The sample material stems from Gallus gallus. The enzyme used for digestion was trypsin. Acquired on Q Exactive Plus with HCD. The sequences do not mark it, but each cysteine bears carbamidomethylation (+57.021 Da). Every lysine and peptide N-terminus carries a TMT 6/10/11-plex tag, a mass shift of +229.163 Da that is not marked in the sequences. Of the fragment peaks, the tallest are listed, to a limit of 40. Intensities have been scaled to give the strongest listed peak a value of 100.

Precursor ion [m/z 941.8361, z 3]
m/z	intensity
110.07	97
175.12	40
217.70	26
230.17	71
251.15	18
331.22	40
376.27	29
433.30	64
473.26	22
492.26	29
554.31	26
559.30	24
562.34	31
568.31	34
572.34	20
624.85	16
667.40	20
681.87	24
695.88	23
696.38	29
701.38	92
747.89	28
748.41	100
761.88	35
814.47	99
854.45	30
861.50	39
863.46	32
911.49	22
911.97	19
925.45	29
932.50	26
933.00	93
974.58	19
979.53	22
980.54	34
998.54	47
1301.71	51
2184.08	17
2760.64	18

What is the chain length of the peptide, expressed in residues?
It has 20 residues.

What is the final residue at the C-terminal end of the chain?
K = lysine.

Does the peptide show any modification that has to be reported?
No.

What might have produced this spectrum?
GWVEIPSHLNCPTELIWEGK (0.99)

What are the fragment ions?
{"immonium H": 110.07, "tag ion": 230.17, "int HL": 251.15, "y(1)": 376.27, "y(2)": 433.30, "b(2)": 473.26, "int PTELI": 554.31, "b(8)-H2O²⁺": 559.30, "y(3)": 562.34, "b(8)²⁺": 568.31, "b(3)": 572.34, "b(9)²⁺": 624.85, "b(10)²⁺": 681.87, "b(4)": 701.38, "y(4)": 748.41, "b(11)²⁺": 761.88, "b(5)": 814.47, "y(5)": 861.50, "b(14)²⁺": 925.45, "y(6)": 974.58, "b(7)-H2O": 980.54, "b(7)": 998.54, "y(9)": 1301.71}

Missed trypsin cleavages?
No site was missed.

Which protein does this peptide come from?
Trans-1,2-dihydrobenzene-1,2-diol dehydrogenase (DHDH, A0A8V0XM79), residues 305 to 324.

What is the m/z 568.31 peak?
m/z 568.31 is due to b(8)²⁺, that is, the first 8 residues (GWVEIPSH), charge 2+.

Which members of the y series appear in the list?
y1, y2, y3, y4, y5, y6 and y9.